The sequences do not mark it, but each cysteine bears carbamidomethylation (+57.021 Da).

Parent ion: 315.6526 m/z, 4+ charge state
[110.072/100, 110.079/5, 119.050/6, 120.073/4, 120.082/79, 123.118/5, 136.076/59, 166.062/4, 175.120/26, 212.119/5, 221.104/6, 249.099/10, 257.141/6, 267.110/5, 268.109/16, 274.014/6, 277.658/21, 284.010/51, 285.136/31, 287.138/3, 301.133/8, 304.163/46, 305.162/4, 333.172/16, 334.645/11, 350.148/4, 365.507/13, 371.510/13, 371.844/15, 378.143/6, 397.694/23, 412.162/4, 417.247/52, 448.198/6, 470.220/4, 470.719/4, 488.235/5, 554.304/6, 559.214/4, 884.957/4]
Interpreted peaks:
* 175.120 = y1
* 304.163 = y2
* 417.247 = y3
* 554.304 = y4
* 277.658 = y4^2
* 488.235 = y7^2
* 371.510 = y8^3
* 285.136 = b2
* 448.198 = b3
* 287.138 = y2-17
* 333.172 = y5-18^2
* 397.694 = y6-18^2
* 257.141 = a2
* 249.099 = int(EH-18)
* 267.110 = int(EH)
* 301.133 = int(HY)
* 559.214 = int(HYEE)
* 110.072 = imm. H
* 120.082 = imm. F
* 136.076 = imm. Y
* 371.844 = y8^3 isotope
Putative peptide: FHYEEHLER
Conf.: 99%
Alternative assignments: n/a
Calculated monoisotopic mass: 1258.5731 Da; Species: Homo sapiens

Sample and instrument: The specimen is from Homo sapiens. The peptide ions were fragmented by HCD.